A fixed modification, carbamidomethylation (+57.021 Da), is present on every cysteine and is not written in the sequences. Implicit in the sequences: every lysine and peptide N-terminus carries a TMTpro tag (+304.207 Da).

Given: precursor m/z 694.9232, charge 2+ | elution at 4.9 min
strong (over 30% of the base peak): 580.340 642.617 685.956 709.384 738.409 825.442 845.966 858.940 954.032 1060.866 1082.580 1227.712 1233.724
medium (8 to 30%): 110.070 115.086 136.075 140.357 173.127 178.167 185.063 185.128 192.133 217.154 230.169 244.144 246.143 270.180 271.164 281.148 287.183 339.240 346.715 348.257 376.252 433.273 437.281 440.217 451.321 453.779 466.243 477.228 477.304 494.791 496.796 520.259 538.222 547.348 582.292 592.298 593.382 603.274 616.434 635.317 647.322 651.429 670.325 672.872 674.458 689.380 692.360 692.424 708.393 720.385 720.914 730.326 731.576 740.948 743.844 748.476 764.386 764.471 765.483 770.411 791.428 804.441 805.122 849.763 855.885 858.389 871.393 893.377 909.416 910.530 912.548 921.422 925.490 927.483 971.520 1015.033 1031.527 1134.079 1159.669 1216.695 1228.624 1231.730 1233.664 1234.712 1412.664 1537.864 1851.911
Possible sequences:
  ATFNSIK, fair
Measured neutral mass: 1387.832 Da
Peak annotations:
| m/z | ion |
|---|---|
| 348.257 | a1 |
| 376.252 | b1 |
| 451.321 | y1 |
| 477.304 | b2 |
| 651.429 | y3 |
| 738.409 | b4 |
| 765.483 | y4 |
| 825.442 | b5 |
| 912.548 | y5 |

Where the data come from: Organism(s): Homo sapiens. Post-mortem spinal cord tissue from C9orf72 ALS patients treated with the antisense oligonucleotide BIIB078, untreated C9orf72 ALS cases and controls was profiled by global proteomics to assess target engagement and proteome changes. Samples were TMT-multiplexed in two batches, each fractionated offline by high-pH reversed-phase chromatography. Recorded for this sample: run type: fraction series; material: spinal cord tissue; extract: high-pH reversed-phase peptide fraction; fraction: 54. Digestion of the proteins employed trypsin. Which instrument and fragmentation? Orbitrap Astral and HCD.